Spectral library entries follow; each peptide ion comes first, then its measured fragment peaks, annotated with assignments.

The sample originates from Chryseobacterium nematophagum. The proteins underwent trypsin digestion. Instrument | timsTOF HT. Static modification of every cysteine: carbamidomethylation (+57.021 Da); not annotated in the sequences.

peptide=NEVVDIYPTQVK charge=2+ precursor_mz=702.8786
226.081:0.028 [b2-H2O]
244.090:0.054
244.095:0.062 [b2]
314.171:0.030 [int. VVD]
315.165:0.043 [a3]
325.151:0.037 [b3-H2O]
326.133:0.024 [b3-NH3]
327.164:0.060
343.163:0.326 [b3]
356.230:0.034 [y3-H2O]
374.241:0.037 [y3]
425.201:0.033 [b4-NH3]
426.235:0.080 [int. PTQV]
427.256:0.032 [int. VVDI]
442.231:0.086 [b4]
490.231:0.032 [int. YPTQ]
540.234:0.044 [b5-NH3]
554.333:0.052 [y5-H2O]
557.260:0.094 [b5]
560.303:0.030
572.342:0.755 [y5]
589.296:0.026
625.325:0.030
642.348:0.034 [a6]
650.846:0.025
652.324:0.038 [b6-H2O]
670.343:0.125 [b6]
735.404:0.433 [y6]
735.406:0.418
817.410:0.033
834.404:0.026
848.487:0.241 [y7]
849.509:0.033
916.477:0.027
963.518:0.901 [y8]
1062.585:1.000 [y9]
1161.651:0.351 [y10]
1300.681:0.054
1368.719:0.042
1404.775:0.036
Estimated confidence: high, 99%

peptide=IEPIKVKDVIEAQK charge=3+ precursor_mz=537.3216
383.730:0.061
438.307:0.091 [int. PIKV]
456.942:0.064
475.245:0.091 [y4]
515.270:0.156
525.314:0.059
588.345:0.065 [y5]
615.217:0.087
618.338:0.071
620.349:0.066
633.224:0.205
634.213:0.124
653.378:0.355
654.352:0.142
654.357:0.171
661.358:0.073
684.925:0.133
687.408:0.089 [y6]
715.269:0.309
730.310:0.085
731.298:0.119
733.280:0.290
748.445:0.152
766.460:0.196
767.442:0.180
780.496:0.126
844.396:0.084
845.383:0.073
846.363:0.222
880.532:0.122
1029.594:0.100 [y9]
1073.514:0.097
1075.561:0.084
1157.690:0.353 [y10]
1198.716:0.064
1367.823:1.000 [y12]
1368.853:0.256
1478.856:0.162 [y13-H2O]
1496.875:0.220 [y13]
1609.815:0.185
Estimated confidence: high, 99%

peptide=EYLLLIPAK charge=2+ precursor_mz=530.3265
234.145:0.045
246.126:0.202
247.111:0.048
265.117:0.116 [a2]
274.120:0.125
274.126:0.056
315.202:0.289 [y3]
328.179:0.022
333.214:0.099
340.258:0.023 [int. LLL]
342.203:0.061
356.217:0.179
369.194:0.040
387.208:0.095
388.187:0.100 [b3-H2O]
390.232:0.022
406.197:0.037 [b3]
427.287:0.121
432.284:0.110
441.273:0.042
455.288:0.149
500.288:0.035
501.270:0.030 [b4-H2O]
516.250:0.025
521.801:0.031
522.310:0.021
526.361:0.025
541.370:0.127 [y5]
541.384:0.021
543.316:0.049
554.347:0.024
554.357:0.102
561.326:0.217
629.339:0.036
641.386:0.022
654.456:0.194 [y6]
674.410:0.602
767.541:0.107 [y7]
787.494:1.000
900.579:0.046
Estimated confidence: high, 99%

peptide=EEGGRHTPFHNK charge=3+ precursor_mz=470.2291
271.151:0.183 [int. GGR]
361.174:0.224
363.698:0.173
381.184:0.333 [y3-NH3]
398.213:0.241 [y3]
415.865:0.151
452.547:0.264
458.231:0.208
464.220:0.277 [parent-H2O³⁺]
493.237:0.183
511.227:0.346 [b5-H2O]
542.760:0.196
544.297:0.174
545.283:0.219 [y4]
566.802:0.195
594.273:0.149
631.317:0.275 [y11-H2O²⁺]
631.782:0.229 [b11²⁺]
640.322:0.238 [y11²⁺]
642.337:0.835 [y5]
648.286:0.466 [b6-H2O]
658.324:0.164
666.295:0.286 [b6]
723.308:0.156
725.385:0.363
958.401:0.144
993.450:0.166 [b9-H2O]
1132.529:0.201
1132.583:0.318 [y10-H2O]
1150.588:1.000 [y10]
1216.569:0.318
1239.581:0.148
1243.558:0.286
1263.577:0.462
1279.634:0.517 [y11]
1338.638:0.187
1372.655:0.628
1389.679:0.496
1390.647:0.449
1406.698:0.527
Estimated confidence: high, 99%